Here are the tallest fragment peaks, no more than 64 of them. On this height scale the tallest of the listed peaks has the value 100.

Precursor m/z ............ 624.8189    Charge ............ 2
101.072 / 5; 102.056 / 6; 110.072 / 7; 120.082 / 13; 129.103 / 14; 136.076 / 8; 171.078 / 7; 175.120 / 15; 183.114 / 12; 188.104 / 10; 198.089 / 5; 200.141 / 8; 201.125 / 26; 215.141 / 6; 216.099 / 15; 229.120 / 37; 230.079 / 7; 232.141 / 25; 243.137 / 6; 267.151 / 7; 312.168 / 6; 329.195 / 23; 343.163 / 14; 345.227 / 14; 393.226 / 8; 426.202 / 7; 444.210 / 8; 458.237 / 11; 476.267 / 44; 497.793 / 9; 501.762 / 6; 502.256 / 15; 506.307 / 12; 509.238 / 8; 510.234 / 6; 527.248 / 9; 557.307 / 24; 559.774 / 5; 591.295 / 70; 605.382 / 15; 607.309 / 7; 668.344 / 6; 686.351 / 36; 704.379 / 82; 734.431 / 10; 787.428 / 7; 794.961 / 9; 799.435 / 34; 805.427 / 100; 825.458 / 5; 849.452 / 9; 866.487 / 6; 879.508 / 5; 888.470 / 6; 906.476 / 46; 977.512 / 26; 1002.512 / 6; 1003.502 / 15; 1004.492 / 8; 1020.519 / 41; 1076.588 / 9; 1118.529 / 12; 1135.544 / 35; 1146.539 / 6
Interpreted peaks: y1+ +R = 175.120; y2+ +G = 232.141; y3+ +L = 345.227; y4+ +M = 476.267; y5+ +D = 591.295; y6+ +L = 704.379; y7+ +T = 805.427; y8+ +T = 906.476; y9+ +N = 1020.519; y10+ +D = 1135.544; b2+ +LD = 229.120; b3+ +N = 343.163; b4+ +T = 444.210; y8-H2O+ = 888.470; y9-H2O+ = 1002.512; y9-NH3+ = 1003.502; y9-H2O++ = 501.762; y10-NH3+ = 1118.529; b4-H2O+ = 426.202; b5-H2O+ = 527.248; a2+ = 201.125; internal NT-CO = 188.104; internal NT-H2O = 198.089; internal TL = 215.141; internal NT = 216.099; internal DN = 230.079
ID: LDNTTLDMLGR [0.99]
PTMs: none; Calculated monoisotopic mass: 1247.6180 Da; Mass error: +4.2 ppm; Cleavages seen: 10 of 10; Protein match: Chaperonin GroEL (groEL, A0A8S0XW11); Protein positions: 307-317; Observed mass: 1247.623 Da
Another precursor seems to contribute: AIHALVEDQVLEVEPGR (3+), giving y3+ = 329.195; b4+ = 393.226; y4+ = 458.237; y5+ = 557.307; b6+ = 605.382; y6+ = 686.351; y7+ = 799.435; b8+ = 849.452; b9+ = 977.512

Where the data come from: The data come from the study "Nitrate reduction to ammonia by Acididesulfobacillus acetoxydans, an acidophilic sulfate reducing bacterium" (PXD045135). The sample is from Acididesulfobacillus acetoxydans. Sample details: strain: DSM 29876; material: cells; medium: anoxic basal medium with glycerol and yeast extract; time: mid-exponential phase; treatment: nitrate as electron acceptor (20 mM nitrate). The proteins underwent trypsin digestion. Spectra were acquired by HCD fragmentation; the instrument was Orbitrap Exploris 480.